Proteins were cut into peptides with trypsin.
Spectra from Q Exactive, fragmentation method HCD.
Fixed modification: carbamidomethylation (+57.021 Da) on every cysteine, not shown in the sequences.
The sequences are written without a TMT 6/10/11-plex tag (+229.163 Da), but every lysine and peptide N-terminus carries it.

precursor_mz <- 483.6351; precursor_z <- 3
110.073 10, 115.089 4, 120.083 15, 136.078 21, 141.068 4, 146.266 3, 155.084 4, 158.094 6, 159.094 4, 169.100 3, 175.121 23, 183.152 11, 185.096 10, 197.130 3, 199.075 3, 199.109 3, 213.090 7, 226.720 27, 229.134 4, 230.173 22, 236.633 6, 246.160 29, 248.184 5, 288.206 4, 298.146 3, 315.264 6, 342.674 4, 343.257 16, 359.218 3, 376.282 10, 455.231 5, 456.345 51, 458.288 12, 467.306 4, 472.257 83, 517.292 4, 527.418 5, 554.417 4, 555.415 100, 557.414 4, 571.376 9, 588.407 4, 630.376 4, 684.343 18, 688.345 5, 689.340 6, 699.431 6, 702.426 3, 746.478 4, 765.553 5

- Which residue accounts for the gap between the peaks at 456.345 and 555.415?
  It works out to 99.070, which fits valine (V) (residue mass 99.068).

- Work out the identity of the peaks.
  b3 = 555.415; y4 = 472.257; b2 = 456.345; y2 = 246.160; y1 = 175.121; cleaved tag = 230.173; y6 = 684.343; b1 = 343.257; int(PD-CO) = 185.096; int(PD) = 213.090; y1-NH3 = 158.094; y4++ = 236.633; a1 = 315.264; y4-NH3 = 455.231; a3 = 527.418; b5 = 765.553; y2-NH3 = 229.134; y6++ = 342.674; int(VP) = 197.130; int(PEA) = 298.146

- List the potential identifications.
  ILVPLPDPEAR [confident, 99%]

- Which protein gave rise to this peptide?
  AT2G34560 protein (CCP1, B9DGC0), residues 276 to 286.

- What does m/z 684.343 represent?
  m/z 684.343: y6, the last 6 residues (PDPEAR), charge 1+.